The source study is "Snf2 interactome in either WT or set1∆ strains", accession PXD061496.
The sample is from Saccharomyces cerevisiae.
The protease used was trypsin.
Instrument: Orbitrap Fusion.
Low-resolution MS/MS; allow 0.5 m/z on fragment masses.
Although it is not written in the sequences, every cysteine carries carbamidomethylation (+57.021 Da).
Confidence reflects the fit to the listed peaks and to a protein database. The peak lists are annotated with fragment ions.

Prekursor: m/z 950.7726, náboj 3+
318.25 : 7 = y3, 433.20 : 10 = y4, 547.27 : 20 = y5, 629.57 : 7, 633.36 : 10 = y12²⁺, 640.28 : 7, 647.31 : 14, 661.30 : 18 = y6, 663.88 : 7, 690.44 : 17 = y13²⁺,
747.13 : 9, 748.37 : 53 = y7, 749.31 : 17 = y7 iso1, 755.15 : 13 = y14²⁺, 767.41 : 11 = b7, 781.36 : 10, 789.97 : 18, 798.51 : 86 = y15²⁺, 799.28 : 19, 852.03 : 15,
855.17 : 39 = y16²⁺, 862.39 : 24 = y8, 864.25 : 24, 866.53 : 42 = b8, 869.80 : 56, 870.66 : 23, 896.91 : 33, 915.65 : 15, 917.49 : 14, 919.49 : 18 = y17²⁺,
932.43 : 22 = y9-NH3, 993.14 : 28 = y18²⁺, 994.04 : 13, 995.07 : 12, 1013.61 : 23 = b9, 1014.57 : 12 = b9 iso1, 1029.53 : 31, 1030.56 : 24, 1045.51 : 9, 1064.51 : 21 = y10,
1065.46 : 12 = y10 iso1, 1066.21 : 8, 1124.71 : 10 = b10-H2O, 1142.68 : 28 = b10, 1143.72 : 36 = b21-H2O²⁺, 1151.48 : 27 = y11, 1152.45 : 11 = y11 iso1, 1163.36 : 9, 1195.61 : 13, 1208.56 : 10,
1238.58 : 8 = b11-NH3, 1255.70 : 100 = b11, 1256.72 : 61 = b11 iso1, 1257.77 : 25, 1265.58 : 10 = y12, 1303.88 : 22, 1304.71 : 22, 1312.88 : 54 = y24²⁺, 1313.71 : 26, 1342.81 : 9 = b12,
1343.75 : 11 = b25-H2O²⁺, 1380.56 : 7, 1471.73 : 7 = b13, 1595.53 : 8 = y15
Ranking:
1) ILPLSNEVFEISENNSDSNSNNN(deam)GNK | strong, 85%
2) ILPLSNEVFEISENNSDSNSNNNGN(deam)K | very weak, 10%
PTMs: deamidation on N23
Monoisotopic mass: 2849.2951 Da
Explained intensity: 64%
Cleavages seen: 17 of 25
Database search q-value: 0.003
Source protein: SWI/SNF chromatin-remodeling complex subunit SWI1 (SWI1, P09547)
Protein's organism: Saccharomyces cerevisiae
Neutral mass: 2849.296 Da